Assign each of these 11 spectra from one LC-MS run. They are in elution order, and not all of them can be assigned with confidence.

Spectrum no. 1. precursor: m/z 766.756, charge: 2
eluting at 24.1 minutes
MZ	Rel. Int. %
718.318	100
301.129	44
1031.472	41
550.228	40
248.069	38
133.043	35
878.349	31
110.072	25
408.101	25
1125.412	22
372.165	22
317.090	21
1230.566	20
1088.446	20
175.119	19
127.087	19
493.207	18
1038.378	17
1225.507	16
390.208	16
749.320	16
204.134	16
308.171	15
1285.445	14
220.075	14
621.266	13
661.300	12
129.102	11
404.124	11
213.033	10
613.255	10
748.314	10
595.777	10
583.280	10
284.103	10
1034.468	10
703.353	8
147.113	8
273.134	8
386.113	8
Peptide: SC[+57.0215]C[+57.0215]SC[+57.0215]C[+57.0215]PAGC[+57.0215]E[+57.0215]K (0.70) or SC[+57.0215]C[+57.0215]SC[+57.0215]C[+57.0215]PAGC[+57.0215]EK[+57.0215] (0.05)
Peak identities for the first candidate:
ion	m/z
y1	147.113
y3	493.207
y4	550.228
y5	621.266
y6	718.318
y7	878.349
y8	1038.378
y9	1125.412
y10	1285.445
b2	248.069
b3	408.101
y1-H2O	129.102
a2	220.075
GC[+57.0215]E[+57.0215]-H2O internal	386.113
GC[+57.0215]E[+57.0215] internal	404.124
imm(C(cam))	133.043

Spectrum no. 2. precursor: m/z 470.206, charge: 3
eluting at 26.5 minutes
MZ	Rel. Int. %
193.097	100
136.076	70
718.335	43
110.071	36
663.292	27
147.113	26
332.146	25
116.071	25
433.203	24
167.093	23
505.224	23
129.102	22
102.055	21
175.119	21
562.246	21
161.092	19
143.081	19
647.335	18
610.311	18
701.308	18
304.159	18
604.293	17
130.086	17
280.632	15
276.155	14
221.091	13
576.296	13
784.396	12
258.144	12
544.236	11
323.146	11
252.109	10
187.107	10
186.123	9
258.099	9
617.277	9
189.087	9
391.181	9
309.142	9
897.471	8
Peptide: [+57.0215]-HHLDGETEEER (0.40) or HH[+57.0215]LDGETEEER (0.20) or H[+57.0215]HLDGETEEER (0.15)
Peak identities for the first candidate:
ion	m/z
y1	175.119
y2	304.159
y3	433.203
y4	562.246
y5	663.292
b2	332.146
b4^2	280.632
b5	617.277
b5^2	309.142
y4-H2O	544.236
y5-H2O^2	323.146
a1	167.093
imm(E)	102.055
imm(H)	110.071

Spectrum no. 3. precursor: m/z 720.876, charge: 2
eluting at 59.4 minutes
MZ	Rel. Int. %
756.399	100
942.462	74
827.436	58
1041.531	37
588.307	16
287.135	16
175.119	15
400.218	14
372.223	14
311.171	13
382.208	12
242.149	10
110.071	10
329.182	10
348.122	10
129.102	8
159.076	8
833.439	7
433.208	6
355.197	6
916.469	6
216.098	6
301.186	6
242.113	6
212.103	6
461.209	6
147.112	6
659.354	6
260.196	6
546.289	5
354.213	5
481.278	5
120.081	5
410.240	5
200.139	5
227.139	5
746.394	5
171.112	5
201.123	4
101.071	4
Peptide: ASAGLVDAPAPSAASR (0.99)
Chemical formula: C60H101N19O22 | Bonds covered: 8 of 15 | Protein: Synapsin-2 (Syn2, Q64332)
Peak identities:
ion	m/z
y1	175.119
y6	588.307
y8	756.399
y9	827.436
y10	942.462
y11	1041.531
b2	159.076
b4	287.135
b5	400.218
b3-H2O	212.103
b5-H2O	382.208
b6-H2O	481.278
a5	372.223
GL internal	171.112
SAG internal	216.098
AGL internal	242.149
SAGL internal	329.182

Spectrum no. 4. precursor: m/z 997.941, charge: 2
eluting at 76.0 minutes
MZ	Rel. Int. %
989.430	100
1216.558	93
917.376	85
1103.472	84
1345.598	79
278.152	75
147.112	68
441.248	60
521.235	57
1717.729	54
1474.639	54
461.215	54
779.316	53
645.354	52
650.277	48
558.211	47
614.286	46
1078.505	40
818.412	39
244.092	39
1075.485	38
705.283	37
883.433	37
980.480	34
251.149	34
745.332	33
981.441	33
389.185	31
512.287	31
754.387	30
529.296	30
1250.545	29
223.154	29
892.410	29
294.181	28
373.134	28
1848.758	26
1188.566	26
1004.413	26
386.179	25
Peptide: NRDVEMGN[+0.9840]SVIEENEMK (0.99)
Chemical formula: C79H131N23O33S2 | Bonds covered: 11 of 16 | Protein: Excitatory amino acid transporter 1 (Slc1a3, P56564)
Peak identities:
ion	m/z
y1	147.112
y2	278.152
y4	521.235
y5	650.277
y6	779.316
y7	892.410
y9	1078.505
y11	1250.545
b3	386.179
b5	614.286
b6	745.332
b8	917.376
b9	1004.413
b10	1103.472
b11	1216.558
b12	1345.598
b13	1474.639
b15	1717.729
b16	1848.758
y3-H2O	389.185
a10	1075.485
a11	1188.566
parent-NH3^2	989.430
EN internal	244.092
EEN internal	373.134

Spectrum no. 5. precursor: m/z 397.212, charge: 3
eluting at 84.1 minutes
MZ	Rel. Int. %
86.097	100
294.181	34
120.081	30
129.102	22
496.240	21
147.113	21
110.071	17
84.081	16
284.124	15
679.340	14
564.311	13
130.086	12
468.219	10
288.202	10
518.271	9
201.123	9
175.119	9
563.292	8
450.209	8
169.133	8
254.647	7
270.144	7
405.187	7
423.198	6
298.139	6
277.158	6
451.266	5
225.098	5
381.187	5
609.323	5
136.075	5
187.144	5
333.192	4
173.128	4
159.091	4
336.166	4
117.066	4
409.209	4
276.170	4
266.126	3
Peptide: [+57.0215]-SVHSLISDFK (0.60) or SVH[+57.0215]SLISDFK (0.15)
Peak identities for the first candidate:
ion	m/z
y1	147.113
y2	294.181
y3	409.209
y4	496.240
y5	609.323
b3	381.187
b4	468.219
y1-H2O	129.102
y1-NH3	130.086
y2-H2O	276.170
y2-NH3	277.158
b4-H2O	450.209
b5-H2O	563.292
a1	117.066
SL-CO internal	173.128
SL internal	201.123
HS internal	225.098
HSLI internal	451.266
imm(K-NH3)	84.081
imm(L/I)	86.097
imm(H)	110.071
imm(F)	120.081

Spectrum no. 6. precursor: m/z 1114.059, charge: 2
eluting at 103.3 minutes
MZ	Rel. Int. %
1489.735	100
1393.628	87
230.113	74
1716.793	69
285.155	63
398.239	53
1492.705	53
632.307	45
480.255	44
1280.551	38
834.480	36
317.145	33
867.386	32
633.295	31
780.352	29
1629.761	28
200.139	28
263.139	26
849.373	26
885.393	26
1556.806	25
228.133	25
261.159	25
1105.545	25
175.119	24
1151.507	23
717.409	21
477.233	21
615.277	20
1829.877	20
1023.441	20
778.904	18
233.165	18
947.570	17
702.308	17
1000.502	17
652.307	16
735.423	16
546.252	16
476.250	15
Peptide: [+57.0215]-AVGLISHVLEQNQEGDAAYR (0.60)
Peak identities:
ion	m/z
y1	175.119
y4	480.255
y6	652.307
y9	1023.441
y10	1151.507
y11	1280.551
y12	1393.628
y13	1492.705
y14	1629.761
y15	1716.793
y16	1829.877
y18^2	1000.502
b2	228.133
b3	285.155
b4	398.239
b7	735.423
b8	834.480
b9	947.570
b7-H2O	717.409
a2	200.139
parent-NH3^2	1105.545

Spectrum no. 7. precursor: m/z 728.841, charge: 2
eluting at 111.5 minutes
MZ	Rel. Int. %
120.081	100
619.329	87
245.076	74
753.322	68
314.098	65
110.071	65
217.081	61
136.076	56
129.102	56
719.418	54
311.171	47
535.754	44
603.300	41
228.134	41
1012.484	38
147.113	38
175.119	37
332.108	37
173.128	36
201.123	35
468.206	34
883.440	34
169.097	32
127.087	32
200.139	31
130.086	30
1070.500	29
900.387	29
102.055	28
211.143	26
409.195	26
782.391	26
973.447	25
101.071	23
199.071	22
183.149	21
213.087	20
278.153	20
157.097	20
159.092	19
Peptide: N[+0.9840]ESLETYPLMMK (0.90)
Chemical formula: C63H101N13O22S2 | Bonds covered: 9 of 11 | Protein: Sodium/potassium-transporting ATPase subunit beta-1 (Atp1b1, P14094)
Peak identities:
ion	m/z
y1	147.113
y2	278.153
y3	409.195
y5	619.329
y6	782.391
y7	883.440
y8	1012.484
b2	245.076
b3	332.108
y1-H2O	129.102
y1-NH3	130.086
b3-H2O	314.098
a2	217.081
imm(E)	102.055
imm(Y)	136.076

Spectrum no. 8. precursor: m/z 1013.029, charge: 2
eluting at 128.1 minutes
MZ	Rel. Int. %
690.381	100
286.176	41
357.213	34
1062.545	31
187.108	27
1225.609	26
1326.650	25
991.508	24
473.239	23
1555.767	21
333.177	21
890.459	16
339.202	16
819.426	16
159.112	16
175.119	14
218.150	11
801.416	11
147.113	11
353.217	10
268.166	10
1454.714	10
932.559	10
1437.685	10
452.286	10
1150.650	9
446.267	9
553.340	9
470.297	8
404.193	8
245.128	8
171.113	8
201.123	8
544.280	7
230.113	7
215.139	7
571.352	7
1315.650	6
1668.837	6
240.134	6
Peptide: SVVALTQTYATAEPFIDAK (0.99)
Chemical formula: C92H145N21O30 | Bonds covered: 15 of 18 | Protein: Synapsin-2 (Syn2, Q64332)
Peak identities:
ion	m/z
y1	147.113
y2	218.150
y3	333.177
y6	690.381
y7	819.426
y8	890.459
y9	991.508
y10	1062.545
y11	1225.609
y12	1326.650
y13	1454.714
y14	1555.767
y15	1668.837
b2	187.108
b3	286.176
b4	357.213
b5	470.297
y2-NH3	201.123
y7-H2O	801.416
y13-NH3	1437.685
b3-H2O	268.166
b4-H2O	339.202
b5-H2O	452.286
b6-H2O	553.340
a2	159.112
VA internal	171.113
LT internal	215.139
TQ internal	230.113
PF internal	245.128
PFID internal	473.239
PFIDA internal	544.280

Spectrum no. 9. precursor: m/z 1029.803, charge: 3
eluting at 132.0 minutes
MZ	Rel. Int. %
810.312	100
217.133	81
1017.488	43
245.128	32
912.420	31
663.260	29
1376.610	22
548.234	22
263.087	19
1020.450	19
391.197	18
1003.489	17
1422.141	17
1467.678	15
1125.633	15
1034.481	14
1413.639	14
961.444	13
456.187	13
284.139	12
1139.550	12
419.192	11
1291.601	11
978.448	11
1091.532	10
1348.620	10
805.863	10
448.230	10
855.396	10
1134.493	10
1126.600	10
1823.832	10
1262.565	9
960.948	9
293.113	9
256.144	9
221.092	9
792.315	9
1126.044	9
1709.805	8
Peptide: PFPWGDGNHTLFHNPHVNPLPTGYEDE (0.90)
Chemical formula: C142H191N37O42 | Bonds covered: 6 of 26 | Protein: Cytochrome c oxidase subunit 6A1, mitochondrial (Cox6a1, P43024)
Peak identities:
ion	m/z
y2	263.087
y7	810.312
y9	1020.450
y10	1134.493
y13	1467.678
y25^2	1422.141
b2	245.128
b18^2	1034.481
b20^2	1139.550
y25-NH3^2	1413.639
a2	217.133
GY internal	221.092
PW-CO internal	256.144
PW internal	284.139
YE internal	293.113
PTGY internal	419.192
NPHV internal	448.230
PWGD internal	456.187
PTGYE internal	548.234
PTGYED internal	663.260

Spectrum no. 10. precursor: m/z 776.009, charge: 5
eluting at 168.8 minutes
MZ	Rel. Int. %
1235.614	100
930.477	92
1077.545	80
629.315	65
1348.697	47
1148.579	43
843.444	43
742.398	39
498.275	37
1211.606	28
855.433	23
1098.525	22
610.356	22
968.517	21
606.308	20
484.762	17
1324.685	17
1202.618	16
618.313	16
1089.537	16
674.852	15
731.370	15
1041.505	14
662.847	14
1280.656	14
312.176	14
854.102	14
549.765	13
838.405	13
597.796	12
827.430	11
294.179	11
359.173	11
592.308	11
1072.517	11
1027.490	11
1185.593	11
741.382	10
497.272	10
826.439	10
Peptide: FSPLTANLMNLLAENGRLGNTQGIISAFSTIMSVHR as its M+2 isotope (0.40) or FSPLTANLMNLLAEN[+0.9840]GRLGNTQGIISAFSTIMSVHR as its M+1 isotope (0.40) or FSPLTANLMNLLAENGRLGN[+0.9840]TQGIISAFSTIMSVHR as its M+1 isotope (0.10)
Protein: ATP synthase peripheral stalk subunit OSCP, mitochondrial (Atp5po, Q9DB20)
Peak identities for the first candidate:
ion	m/z
y2	312.176
y4	498.275
y5	629.315
y6	742.398
y7	843.444
y8	930.477
y9	1077.545
y10	1148.579
y11	1235.614
y11^2	618.313
y12	1348.697
y12^2	674.852
b7	731.370
b10	1089.537
b11	1202.618
b8-H2O	826.439
b8-NH3	827.430
b10-NH3	1072.517
b11-NH3	1185.593
NLM internal	359.173
PLTAN internal	497.272
PLTANL internal	610.356

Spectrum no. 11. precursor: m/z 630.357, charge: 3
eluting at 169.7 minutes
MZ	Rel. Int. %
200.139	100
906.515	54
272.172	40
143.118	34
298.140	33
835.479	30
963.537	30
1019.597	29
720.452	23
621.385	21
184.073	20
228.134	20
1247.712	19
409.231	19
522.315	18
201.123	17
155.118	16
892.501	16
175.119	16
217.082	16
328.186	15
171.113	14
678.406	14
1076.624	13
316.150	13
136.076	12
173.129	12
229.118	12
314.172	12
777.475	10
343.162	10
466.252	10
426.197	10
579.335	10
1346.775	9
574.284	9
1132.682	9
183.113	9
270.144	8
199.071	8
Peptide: unassigned

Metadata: This sample is of Mus musculus origin. Sample details: genotype: wild type. Digestion enzyme: trypsin. Mass spectrometer Q Exactive Plus, fragmentation HCD.